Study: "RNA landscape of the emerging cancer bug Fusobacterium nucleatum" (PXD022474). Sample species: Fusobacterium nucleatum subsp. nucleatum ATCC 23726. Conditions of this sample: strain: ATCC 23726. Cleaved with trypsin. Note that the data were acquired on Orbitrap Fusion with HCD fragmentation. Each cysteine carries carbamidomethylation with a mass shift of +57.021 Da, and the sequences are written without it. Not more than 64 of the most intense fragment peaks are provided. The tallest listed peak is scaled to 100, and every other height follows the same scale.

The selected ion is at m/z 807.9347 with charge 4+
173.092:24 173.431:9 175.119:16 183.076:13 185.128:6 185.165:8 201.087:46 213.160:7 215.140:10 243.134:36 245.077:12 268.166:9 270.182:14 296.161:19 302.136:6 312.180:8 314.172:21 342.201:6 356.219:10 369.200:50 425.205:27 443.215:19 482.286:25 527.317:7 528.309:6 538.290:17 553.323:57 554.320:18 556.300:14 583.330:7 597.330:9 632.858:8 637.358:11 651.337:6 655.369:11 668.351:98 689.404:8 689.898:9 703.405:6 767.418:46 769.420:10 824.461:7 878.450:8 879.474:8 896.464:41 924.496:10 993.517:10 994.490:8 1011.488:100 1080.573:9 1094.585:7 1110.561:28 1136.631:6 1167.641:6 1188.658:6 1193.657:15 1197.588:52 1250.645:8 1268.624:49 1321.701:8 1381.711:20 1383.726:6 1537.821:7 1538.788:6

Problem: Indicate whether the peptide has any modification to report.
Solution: No, none.

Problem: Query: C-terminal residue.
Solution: That is arginine (R).

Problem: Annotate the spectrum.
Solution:
a2+: 173.092
y1+: 175.119
b2-H2O+: 183.076
AL internal: 185.128
LV-CO internal: 185.165
b2+: 201.087
LV internal: 213.160
LT internal: 215.140
LE internal: 243.134
DE internal: 245.077
IGV internal: 270.182
b3-H2O+: 296.161
SVD internal: 302.136
y2+: 312.180
b3+: 314.172
ELV internal: 342.201
LEL internal: 356.219
y3+: 369.200
b4-H2O+: 425.205
b4+: 443.215
y4+: 482.286
b5-H2O+: 538.290
y5+: 553.323
b5+: 556.300
b6-H2O+: 637.358
b6+: 655.369
y6+: 668.351
y7+: 767.418
y8-H2O+: 878.450
y8+: 896.464
y9+: 1011.488
y10+: 1110.561
b11-H2O+: 1188.658
y11+: 1197.588
y12+: 1268.624
b12+: 1321.701
y13+: 1381.711

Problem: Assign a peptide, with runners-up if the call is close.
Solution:
- EALELVISHLTDKEIGVIASVDEVDAIGHR - confident